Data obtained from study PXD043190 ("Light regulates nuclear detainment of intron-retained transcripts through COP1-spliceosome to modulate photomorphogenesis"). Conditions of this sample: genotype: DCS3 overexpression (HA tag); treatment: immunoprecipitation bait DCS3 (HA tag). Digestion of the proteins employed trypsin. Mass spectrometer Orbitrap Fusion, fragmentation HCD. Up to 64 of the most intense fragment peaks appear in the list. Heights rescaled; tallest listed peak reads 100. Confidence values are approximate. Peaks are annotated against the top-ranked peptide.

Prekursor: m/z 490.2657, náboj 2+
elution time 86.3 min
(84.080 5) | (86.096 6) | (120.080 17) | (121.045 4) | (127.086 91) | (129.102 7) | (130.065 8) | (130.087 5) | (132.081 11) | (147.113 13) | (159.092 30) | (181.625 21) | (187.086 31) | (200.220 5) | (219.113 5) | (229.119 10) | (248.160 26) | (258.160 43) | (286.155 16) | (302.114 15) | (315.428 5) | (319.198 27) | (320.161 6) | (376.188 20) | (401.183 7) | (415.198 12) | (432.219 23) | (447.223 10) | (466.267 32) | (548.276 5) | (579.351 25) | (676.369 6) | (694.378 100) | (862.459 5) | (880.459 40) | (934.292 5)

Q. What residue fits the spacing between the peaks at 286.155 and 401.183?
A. Taking the difference yields 115.028, in agreement with aspartate (D), residue mass 115.027.

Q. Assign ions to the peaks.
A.
y1 +K: 147.113
y2 +T: 248.160
y3 +A: 319.198
y4 +F: 466.267
y5 +L: 579.351
y6 +D: 694.378
y7 +W: 880.459
b2 +VW: 286.155
b3 +D: 401.183
y1-H2O: 129.102
y1-NH3: 130.087
y6-H2O: 676.369
y7-NH3^2+: 432.219
a2: 258.160
int FA: 219.113
int DL: 229.119
int WD: 302.114
int FAT: 320.161
int DLF: 376.188
int WDL: 415.198
int DLFA: 447.223
imm(K-NH3): 84.080
imm(L/I): 86.096
imm(F): 120.080
imm(W): 159.092

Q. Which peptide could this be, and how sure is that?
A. VWDLFATK 99%

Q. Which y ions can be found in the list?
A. y1, y2, y3, y4, y5, y6 and y7.

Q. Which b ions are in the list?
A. b2 and b3.

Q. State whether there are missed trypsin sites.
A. No, none.